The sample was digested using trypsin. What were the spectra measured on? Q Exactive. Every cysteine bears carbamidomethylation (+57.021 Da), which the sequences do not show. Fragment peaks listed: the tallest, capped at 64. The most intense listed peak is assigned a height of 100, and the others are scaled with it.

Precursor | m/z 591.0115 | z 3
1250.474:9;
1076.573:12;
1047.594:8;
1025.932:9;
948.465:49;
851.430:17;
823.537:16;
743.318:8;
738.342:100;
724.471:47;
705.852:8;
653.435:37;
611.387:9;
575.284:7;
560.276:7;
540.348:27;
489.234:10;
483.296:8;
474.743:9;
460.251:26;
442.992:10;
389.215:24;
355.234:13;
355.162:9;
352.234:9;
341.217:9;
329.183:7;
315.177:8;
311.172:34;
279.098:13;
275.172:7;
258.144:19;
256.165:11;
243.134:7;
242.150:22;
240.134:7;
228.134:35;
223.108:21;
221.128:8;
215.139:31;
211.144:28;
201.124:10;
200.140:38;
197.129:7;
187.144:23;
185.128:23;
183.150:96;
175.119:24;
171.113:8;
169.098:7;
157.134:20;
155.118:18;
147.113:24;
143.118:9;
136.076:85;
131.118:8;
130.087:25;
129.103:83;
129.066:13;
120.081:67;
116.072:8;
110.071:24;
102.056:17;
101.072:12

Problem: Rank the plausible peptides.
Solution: KLQVAIAVPIYDANQK
Conf.: almost certain, 99%

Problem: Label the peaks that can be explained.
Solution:
147.113,y1
275.172,y2
389.215,y3
460.251,y4
575.284,y5
738.342,y6
851.430,y7
474.743,y8^2
540.348,b5
653.435,b6
724.471,b7
823.537,b8
129.103,y1-H2O
130.087,y1-NH3
258.144,y2-NH3
352.234,b3-H2O
256.165,AIA internal
341.217,LQV internal
355.234,VAIA internal
489.234,PIYD internal
101.072,immonium Q
136.076,immonium Y

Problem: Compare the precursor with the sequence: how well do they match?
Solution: m/z calculated: 591.0086. Resulting error: +4.9 ppm.